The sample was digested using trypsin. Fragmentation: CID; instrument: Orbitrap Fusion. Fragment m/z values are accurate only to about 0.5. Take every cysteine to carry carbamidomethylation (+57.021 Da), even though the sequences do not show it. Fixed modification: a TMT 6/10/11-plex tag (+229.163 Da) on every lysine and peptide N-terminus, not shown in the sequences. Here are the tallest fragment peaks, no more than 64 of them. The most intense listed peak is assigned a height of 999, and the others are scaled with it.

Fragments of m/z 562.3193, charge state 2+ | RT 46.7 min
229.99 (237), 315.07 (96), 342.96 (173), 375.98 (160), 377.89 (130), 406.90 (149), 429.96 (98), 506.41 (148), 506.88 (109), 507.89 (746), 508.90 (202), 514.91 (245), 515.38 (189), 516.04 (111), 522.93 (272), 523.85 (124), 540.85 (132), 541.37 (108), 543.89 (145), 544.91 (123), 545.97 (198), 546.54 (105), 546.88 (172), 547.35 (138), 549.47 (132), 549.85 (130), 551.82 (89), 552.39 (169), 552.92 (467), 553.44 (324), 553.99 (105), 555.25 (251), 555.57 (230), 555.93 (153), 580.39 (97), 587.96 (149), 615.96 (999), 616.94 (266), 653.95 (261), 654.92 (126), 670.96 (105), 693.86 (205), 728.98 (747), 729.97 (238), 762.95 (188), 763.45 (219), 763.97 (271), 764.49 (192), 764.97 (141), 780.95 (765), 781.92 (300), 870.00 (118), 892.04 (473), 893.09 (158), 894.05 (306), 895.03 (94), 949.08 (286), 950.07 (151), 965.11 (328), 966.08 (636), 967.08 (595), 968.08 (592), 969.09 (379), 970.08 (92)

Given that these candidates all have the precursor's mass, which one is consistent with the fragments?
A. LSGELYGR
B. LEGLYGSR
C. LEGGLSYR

The peptide is LSGELYGR (A). Matched b and y ions stand at 9 for A, 3 for B and 3 for C.

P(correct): 95%
Annotation: {"y4": 507.89, "y6": 693.86, "y7": 780.95, "b1": 342.96, "b2": 429.96, "b4": 615.96, "b5": 728.98, "b6": 892.04, "b7": 949.08, "p-H2O++": 552.92, "y4 M+1": 508.90, "b4 M+1": 616.94, "b5 M+1": 729.97, "y7 M+1": 781.92, "b6 M+1": 893.09, "b7 M+1": 950.07}